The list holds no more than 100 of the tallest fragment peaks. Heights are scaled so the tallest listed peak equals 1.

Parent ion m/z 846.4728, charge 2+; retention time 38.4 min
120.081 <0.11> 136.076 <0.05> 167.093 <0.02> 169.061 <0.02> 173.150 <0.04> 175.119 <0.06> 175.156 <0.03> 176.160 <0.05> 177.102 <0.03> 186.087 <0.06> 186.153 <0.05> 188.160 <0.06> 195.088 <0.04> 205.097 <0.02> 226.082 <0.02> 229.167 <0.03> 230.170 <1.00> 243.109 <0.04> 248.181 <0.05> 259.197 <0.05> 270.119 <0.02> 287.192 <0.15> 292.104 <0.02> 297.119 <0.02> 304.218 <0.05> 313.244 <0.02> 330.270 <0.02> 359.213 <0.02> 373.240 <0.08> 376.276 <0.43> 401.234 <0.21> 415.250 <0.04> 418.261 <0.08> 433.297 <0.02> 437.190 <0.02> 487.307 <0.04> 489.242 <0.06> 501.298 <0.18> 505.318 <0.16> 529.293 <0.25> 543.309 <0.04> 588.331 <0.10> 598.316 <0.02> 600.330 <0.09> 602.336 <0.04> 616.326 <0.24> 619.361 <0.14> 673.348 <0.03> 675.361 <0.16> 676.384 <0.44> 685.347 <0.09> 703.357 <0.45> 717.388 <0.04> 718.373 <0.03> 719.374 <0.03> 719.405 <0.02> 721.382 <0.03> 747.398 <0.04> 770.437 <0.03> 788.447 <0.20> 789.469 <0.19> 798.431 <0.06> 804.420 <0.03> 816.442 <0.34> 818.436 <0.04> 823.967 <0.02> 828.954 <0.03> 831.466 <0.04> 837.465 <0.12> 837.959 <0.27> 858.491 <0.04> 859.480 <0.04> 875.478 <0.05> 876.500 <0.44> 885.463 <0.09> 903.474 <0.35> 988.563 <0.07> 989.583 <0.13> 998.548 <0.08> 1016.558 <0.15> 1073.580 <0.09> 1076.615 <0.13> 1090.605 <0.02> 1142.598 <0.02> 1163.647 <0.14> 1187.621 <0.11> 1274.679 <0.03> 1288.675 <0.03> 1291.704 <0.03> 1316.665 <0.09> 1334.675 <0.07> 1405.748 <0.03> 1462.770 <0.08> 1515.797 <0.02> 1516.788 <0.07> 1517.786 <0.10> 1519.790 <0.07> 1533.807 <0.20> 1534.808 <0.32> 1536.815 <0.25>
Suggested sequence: [+229.1629]-GNQSSISLGNEK[+229.1629]
Confidence: secure
PTMs: a TMT 6/10/11-plex tag on the N-terminus and a TMT 6/10/11-plex tag on K12
Explained intensity: 72%
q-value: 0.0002
Protein match: SAXO downstream of blistered (Sdb, A1Z9M5)
Protein positions: 3956-3967
What each peak is: 230.170: whole tag, 243.109: int. NQ, 259.197: a1, 287.192: b1, 373.240: a2, 376.276: y1, 401.234: b2, 487.307: y2-H2O, 501.298: a3, 505.318: y2, 529.293: b3, 588.331: a4, 598.316: b4-H2O, 602.336: y3-NH3, 616.326: b4, 619.361: y3, 675.361: a5, 676.384: y4, 685.347: b5-H2O, 703.357: b5, 788.447: a6, 789.469: y5, 798.431: b6-H2O, 816.442: b6, 837.465: parent-H2O 2+, 837.959: parent-NH3 2+, 858.491: y6-H2O, 859.480: y6-NH3, 875.478: a7, 876.500: y6, 885.463: b7-H2O, 903.474: b7, 988.563: a8, 989.583: y7, 998.548: b8-H2O, 1016.558: b8, 1073.580: b9, 1076.615: y8, 1163.647: y9, 1187.621: b10, 1274.679: y10-NH3, 1288.675: a11, 1291.704: y10, 1316.665: b11, 1405.748: y11

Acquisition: The sample was sourced from Drosophila melanogaster. Conditions of this sample: run type: fraction series; strain: w1118; material: thorax (skeletal muscle), male; mixed conditions: age 1 week and 8 weeks; fraction: 14. The proteins underwent trypsin digestion. Mass spectrometer: Orbitrap Fusion. Fragmentation method: HCD.